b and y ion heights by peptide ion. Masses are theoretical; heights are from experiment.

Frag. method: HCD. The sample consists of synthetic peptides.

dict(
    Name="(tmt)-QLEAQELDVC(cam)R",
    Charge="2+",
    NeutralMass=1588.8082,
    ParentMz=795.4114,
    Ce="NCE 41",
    mz=np.array([175.12,335.15,358.23,434.22,471.31,549.24,600.36,662.33,671.39,791.37,799.45,928.49,990.47,1119.51,1156.60,1232.59]),
    h=np.array([0.54,0.15,0.73,1.00,0.35,0.10,0.59,0.14,0.27,0.05,0.25,0.20,0.21,0.08,0.15,0.14]),
    ion=["y1","y2","b1","y3","b2","y4","b3","y5","b4","y6","b5","b6","y8","y9","b8","y10"]
)

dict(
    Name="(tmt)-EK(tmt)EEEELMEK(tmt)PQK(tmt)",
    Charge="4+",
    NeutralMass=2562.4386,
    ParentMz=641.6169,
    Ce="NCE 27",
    mz=np.array([301.20,358.74,376.28,423.26,479.83,487.78,544.35,552.30,601.39,609.87,616.82,655.03,666.41,673.37,730.06,730.93,735.75,738.89,795.45,859.97,924.49]),
    h=np.array([0.08,0.10,0.10,0.28,0.38,0.31,0.13,0.23,0.64,0.18,0.31,1.00,0.28,0.33,0.15,0.21,0.21,0.13,0.31,0.18,0.08]),
    ion=["y3²⁺","b2²⁺","y1","b3²⁺","y4²⁺","b4²⁺","y5²⁺","b5²⁺","y3","y6²⁺","b6²⁺","b10³⁺","y7²⁺","b7²⁺","b12³⁺","y8²⁺","y12³⁺","b8²⁺","y9²⁺","y10²⁺","y11²⁺"]
)

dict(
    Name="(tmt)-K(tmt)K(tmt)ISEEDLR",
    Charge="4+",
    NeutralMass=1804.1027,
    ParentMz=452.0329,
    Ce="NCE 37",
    mz=np.array([175.12,288.20,294.22,315.57,353.26,382.27,403.23,425.29,468.30,506.64,532.27,544.34,609.85,637.43,701.95,748.35,759.46,861.43]),
    h=np.array([0.27,1.00,0.02,0.04,0.02,0.03,0.02,0.05,0.09,0.88,0.02,0.02,0.02,0.02,0.02,0.04,0.03,0.02]),
    ion=["y1","y2","b1²⁺","b2³⁺","b3³⁺","b4³⁺","y3","b5³⁺","b6³⁺","b7³⁺","y4","b8³⁺","y8²⁺","b5²⁺","b6²⁺","y6","b7²⁺","y7"]
)

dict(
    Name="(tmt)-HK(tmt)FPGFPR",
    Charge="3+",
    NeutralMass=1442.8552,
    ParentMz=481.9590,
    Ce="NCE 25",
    mz=np.array([175.12,272.17,287.16,362.75,367.23,436.28,513.32,539.32,573.31,586.85,635.38,720.38]),
    h=np.array([0.23,0.07,0.03,0.36,0.13,0.78,0.15,0.26,0.45,1.00,0.16,0.18]),
    ion=["y1","y2","y5²⁺","b2²⁺","b1","b3²⁺","b5²⁺","y7²⁺","y5","b6²⁺","b7²⁺","y6"]
)

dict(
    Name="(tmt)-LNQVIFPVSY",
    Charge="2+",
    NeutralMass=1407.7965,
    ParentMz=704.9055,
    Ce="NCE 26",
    mz=np.array([182.08,269.11,368.18,465.23,585.36,612.30,684.42,797.51,944.58,1041.63,1140.70]),
    h=np.array([0.05,0.20,0.01,0.31,0.04,0.15,0.19,0.65,1.00,0.01,0.16]),
    ion=["y1","y2","y3","y4","b3","y5","b4","b5","b6","b7","b8"]
)

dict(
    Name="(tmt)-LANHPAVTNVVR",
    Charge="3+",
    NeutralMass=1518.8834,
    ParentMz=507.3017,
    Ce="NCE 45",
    mz=np.array([175.12,274.19,333.20,343.25,373.26,381.73,414.29,417.25,428.26,487.30,528.33,574.32,588.35,665.39,673.39,687.41,758.45,855.50]),
    h=np.array([0.81,0.12,0.12,0.39,0.04,0.03,0.51,0.06,0.02,0.11,1.00,0.03,0.26,0.16,0.02,0.26,0.35,0.21]),
    ion=["y1","y2","b4²⁺","b1","y3","b5²⁺","b2","b6²⁺","y8²⁺","y4","b3","b9²⁺","y5","b4","b11²⁺","y6","y7","y8"]
)